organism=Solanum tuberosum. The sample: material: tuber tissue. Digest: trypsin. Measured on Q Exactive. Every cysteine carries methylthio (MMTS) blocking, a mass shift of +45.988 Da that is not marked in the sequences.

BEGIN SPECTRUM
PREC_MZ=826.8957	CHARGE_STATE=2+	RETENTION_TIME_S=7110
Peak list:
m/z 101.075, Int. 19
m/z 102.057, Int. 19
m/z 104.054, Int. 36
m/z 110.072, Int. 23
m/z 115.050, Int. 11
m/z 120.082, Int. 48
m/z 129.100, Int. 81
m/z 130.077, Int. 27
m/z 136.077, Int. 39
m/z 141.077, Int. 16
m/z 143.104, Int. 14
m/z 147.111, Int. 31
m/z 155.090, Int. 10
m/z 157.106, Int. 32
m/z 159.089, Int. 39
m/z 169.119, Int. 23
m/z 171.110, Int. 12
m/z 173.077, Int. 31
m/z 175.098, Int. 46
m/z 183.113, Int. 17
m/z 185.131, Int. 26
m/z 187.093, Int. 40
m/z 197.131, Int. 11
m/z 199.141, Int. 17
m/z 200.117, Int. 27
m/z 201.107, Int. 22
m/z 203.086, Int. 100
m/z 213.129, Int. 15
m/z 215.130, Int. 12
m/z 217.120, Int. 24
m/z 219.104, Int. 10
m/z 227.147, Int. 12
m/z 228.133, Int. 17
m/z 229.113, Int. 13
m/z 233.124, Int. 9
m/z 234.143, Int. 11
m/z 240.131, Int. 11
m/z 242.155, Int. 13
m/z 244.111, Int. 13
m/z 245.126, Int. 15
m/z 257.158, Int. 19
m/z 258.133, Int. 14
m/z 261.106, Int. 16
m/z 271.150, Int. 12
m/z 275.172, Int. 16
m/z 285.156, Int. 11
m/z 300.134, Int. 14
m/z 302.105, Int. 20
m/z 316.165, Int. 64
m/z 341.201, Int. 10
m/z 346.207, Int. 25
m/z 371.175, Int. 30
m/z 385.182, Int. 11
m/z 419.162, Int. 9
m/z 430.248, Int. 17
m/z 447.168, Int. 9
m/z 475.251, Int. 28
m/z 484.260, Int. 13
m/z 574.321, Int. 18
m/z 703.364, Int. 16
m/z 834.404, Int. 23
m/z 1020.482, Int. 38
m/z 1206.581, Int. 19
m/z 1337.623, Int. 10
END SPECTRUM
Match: MAIMSVWMEVEAQK (confidence 99%)
Molecular formula: C72H117N17O21S3
Calculated mass: 1651.7772 Da
Mass error: -0.2 ppm
Precursor neutral mass: 1651.777 Da
Residues whose order the peaks leave open: M1-A2, S5-V6
Annotation: 104.054 -> M immonium, 147.111 -> y1, 203.086 -> b2, 275.172 -> y2, 316.165 -> b3, 346.207 -> y3, 447.168 -> internal-WME, 475.251 -> y4, 574.321 -> y5, 703.364 -> y6, 834.404 -> y7, 1020.482 -> y8, 1206.581 -> y10, 1337.623 -> y11